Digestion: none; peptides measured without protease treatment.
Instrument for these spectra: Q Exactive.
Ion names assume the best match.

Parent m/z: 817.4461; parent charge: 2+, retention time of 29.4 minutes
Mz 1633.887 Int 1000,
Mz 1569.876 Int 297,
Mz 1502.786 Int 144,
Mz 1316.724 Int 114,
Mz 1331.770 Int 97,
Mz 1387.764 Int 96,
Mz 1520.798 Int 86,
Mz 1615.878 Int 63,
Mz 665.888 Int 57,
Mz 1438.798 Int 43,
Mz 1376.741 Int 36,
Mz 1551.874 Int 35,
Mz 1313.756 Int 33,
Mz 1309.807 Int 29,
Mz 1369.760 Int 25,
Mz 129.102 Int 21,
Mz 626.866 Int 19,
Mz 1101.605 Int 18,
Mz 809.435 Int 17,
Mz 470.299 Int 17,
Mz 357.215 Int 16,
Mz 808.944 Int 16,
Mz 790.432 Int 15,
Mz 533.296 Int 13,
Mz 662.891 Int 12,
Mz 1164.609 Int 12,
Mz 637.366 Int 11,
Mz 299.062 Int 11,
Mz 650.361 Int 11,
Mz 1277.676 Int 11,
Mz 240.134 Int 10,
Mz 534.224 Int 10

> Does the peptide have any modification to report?
Yep: oxidation on M6.

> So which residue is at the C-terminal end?
Leucine or isoleucine [L/I].

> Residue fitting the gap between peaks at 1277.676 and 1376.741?
Gap: 99.065 | Match: valine (V) | Residue mass: 99.068

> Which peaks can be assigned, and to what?
ion	m/z
y(5)	533.296
y(7)	790.432
y(10)	1164.609
y(11)	1277.676
y(12)	1376.741
b(3)	357.215
b(4)	470.299
b(9)	1101.605
b(11)	1316.724
b(12)	1387.764
b(13)	1502.786
b(2)-H2O	240.134
b(11)-NH3++	650.361
b(12)-H2O	1369.760
b(13)-CH4SO	1438.798
parent-NH3++	808.944
parent	1633.887

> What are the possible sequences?
KEVLNM[Oxidation]LKESKADI, 99%

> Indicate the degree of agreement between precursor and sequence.
With a calculated m/z of 817.4451, the error comes to +1.2 ppm.